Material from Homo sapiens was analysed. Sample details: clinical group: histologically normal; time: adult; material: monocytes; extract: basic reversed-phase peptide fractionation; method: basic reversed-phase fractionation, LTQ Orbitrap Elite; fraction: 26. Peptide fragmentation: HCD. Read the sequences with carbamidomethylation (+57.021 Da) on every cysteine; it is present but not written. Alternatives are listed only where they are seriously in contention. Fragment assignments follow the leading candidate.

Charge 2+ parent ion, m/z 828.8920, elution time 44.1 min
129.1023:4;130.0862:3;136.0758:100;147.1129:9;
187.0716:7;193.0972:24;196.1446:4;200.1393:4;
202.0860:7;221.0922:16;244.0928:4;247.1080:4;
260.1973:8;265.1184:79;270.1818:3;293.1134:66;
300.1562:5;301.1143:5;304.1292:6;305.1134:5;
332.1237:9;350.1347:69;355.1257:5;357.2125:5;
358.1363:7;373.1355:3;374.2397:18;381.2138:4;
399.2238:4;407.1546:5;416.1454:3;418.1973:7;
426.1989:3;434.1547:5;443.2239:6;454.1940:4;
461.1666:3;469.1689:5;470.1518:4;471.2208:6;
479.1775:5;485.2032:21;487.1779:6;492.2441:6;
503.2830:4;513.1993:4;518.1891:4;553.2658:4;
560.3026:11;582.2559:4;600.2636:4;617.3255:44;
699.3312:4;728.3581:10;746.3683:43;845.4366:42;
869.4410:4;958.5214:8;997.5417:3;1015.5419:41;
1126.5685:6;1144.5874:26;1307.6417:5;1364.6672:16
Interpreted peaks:
- y1 +K, 147.1129
- y2 +I, 260.1973
- y3 +N, 374.2397
- y4 +E, 503.2830
- y5 +G, 560.3026
- y6 +G, 617.3255
- y7 +E, 746.3683
- y8 +V, 845.4366
- y9 +L, 958.5214
- y10 +G, 1015.5419
- y11 +E, 1144.5874
- y12 +Y, 1307.6417
- y13 +G, 1364.6672
- b2 +YE, 293.1134
- b3 +G, 350.1347
- b4 +Y, 513.1993
- y1-H2O, 129.1023
- y1-NH3, 130.0862
- y3-NH3, 357.2125
- y7-H2O, 728.3581
- y11-H2O, 1126.5685
- b3-H2O, 332.1237
- a2, 265.1184
- a4, 485.2032
- internal EG, 187.0716
- internal GY-CO, 193.0972
- internal GY, 221.0922
- internal EN, 244.0928
- internal GLV, 270.1818
- internal EGL, 300.1562
- internal GEN, 301.1143
- internal GGEN, 358.1363
- internal EGGE, 373.1355
- internal EGLV, 399.2238
- internal GYEG, 407.1546
- internal EGYE, 479.1775
- Y immonium, 136.0758
Rank 1: YEGYEGLVEGGENIK - confident
Modified residues: none
Formula: C73H109N17O27
Calculated mass: 1655.7679 Da
Share of listed intensity explained: 86%
Bonds covered: 13 of 14
From protein: ATP-dependent 6-phosphofructokinase, liver type (PFKL, P17858)
Protein's organism: Homo sapiens
Stretches of unproven order: Y1-E2